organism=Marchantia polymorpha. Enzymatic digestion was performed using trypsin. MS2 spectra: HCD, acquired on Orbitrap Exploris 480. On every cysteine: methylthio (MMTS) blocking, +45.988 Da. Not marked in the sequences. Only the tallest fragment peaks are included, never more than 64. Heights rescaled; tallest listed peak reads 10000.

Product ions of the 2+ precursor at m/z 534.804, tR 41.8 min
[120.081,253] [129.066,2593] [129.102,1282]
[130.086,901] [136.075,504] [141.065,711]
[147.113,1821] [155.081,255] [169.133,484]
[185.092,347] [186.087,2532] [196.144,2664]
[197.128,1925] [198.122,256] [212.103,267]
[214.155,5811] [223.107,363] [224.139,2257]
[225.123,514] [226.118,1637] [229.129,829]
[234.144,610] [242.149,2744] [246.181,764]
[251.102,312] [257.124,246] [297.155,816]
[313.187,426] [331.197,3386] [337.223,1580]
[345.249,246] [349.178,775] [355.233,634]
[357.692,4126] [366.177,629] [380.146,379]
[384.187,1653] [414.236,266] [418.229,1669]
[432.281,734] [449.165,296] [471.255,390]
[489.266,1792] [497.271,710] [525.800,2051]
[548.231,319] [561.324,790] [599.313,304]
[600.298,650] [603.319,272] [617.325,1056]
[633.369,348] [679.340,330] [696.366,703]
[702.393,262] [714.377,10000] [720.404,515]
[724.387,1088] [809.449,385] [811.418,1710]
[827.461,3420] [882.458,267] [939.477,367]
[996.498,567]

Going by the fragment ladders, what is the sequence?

Precursor (2+) at m/z 534.804: neutral mass 1067.593 Da.

In the y series, reading runs from the C-terminus and begins at water plus a proton (19.018):
y1 147.113: +128.095 = K
y2 234.144: +87.031 = S
y3 331.197: +97.053 = P
y4 418.229: +87.032 = S
y5 489.266: +71.037 = A
y6 617.325: +128.059 = Q
y7 714.377: +97.052 = P
y8 827.461: +113.084 = L/I
From the end of the y ladder to the whole peptide (MH+): 241.14 = a gap (could be L/I + Q, in either order)

The b ladder begins at 1.007 (a proton) and is read from the N-terminus:
b2 242.149: +241.142 = a gap (could be L/I + Q, in either order)
b3 355.233: +113.084 = L/I

So far the sequence reads {241.142}LPQASPSK, with masses in place of the unread parts. L = Leu or Ile.

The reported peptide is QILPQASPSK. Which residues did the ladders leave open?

Gap 241.142 -> QI (241.143)
Calculated mass 1067.598 Da; observed 1067.593 Da.

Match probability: 0.99
Peak identities: 129.102 y1-H2O; 130.086 y1-NH3; 147.113 y1; 185.092 int. SP; 198.122 int. PQ-CO; 214.155 a2; 224.139 b2-H2O; 225.123 b2-NH3; 226.118 int. PQ; 234.144 y2; 242.149 b2; 297.155 int. PQA; 313.187 y3-H2O; 331.197 y3; 337.223 b3-H2O; 349.178 y7-NH3²⁺; 355.233 b3; 357.692 y7²⁺; 384.187 int. PQAS; 414.236 y8²⁺; 418.229 y4; 471.255 y5-H2O; 489.266 y5; 525.800 precursor-H2O²⁺; 599.313 y6-H2O; 600.298 y6-NH3; 617.325 y6; 633.369 b6-H2O; 696.366 y7-H2O; 714.377 y7; 720.404 b7-H2O; 809.449 y8-H2O; 827.461 y8
Apparently also in the isolation window: AGGASYESVVK [z=2] - 129.066 b2; 186.087 b3; 246.181 y2; 257.124 b4; 345.249 y3; 432.281 y4; 561.324 y5; 724.387 y6; 811.418 y7; 882.458 y8; 939.477 y9; 996.498 y10